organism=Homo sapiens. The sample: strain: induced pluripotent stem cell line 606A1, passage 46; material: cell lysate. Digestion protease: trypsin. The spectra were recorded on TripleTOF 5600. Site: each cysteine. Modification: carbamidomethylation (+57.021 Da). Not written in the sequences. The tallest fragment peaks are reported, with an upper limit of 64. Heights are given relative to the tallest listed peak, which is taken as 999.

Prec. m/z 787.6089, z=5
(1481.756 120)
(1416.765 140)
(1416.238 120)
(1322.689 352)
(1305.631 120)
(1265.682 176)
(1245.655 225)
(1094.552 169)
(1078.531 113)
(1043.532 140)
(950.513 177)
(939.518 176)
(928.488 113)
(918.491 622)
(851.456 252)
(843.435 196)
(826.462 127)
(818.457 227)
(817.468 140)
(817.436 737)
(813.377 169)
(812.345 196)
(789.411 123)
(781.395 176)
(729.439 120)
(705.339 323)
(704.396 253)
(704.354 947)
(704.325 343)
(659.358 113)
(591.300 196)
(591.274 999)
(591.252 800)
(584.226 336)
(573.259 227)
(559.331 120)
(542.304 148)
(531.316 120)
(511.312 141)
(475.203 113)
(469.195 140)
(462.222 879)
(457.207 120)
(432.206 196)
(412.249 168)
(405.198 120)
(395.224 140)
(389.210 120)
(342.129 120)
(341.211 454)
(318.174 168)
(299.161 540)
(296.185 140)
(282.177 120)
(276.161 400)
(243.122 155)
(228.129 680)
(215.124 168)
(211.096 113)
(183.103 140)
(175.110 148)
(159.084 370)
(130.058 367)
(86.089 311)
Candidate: LNLAFVANLFNKYPALTKPENQDIDWTLLEGETR
Probability: 90%
Modified residues: none
Matched intensity: 38%
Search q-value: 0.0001
From protein: Plastin-3 (PLS3, P13797)
Position in protein: 365-398
Measured neutral mass: 3933.008 Da
Order not fixed by the main ion series: L1-A4, V6-A7, N8-F10, N11-W26, G31-E32, T33-R34
Marked peaks: 276.161 y2 | 395.224 b4-NH3 | 412.249 b4 | 462.222 y4 | 542.304 b5-NH3 | 559.331 b5 | 573.259 y5-H2O | 584.226 PENQD internal | 591.274 y5 | 704.354 y6 | 729.439 b7 | 817.436 y7 | 826.462 b8-NH3 | 918.491 y8 | 939.518 b9-NH3 | 1416.238 y24^2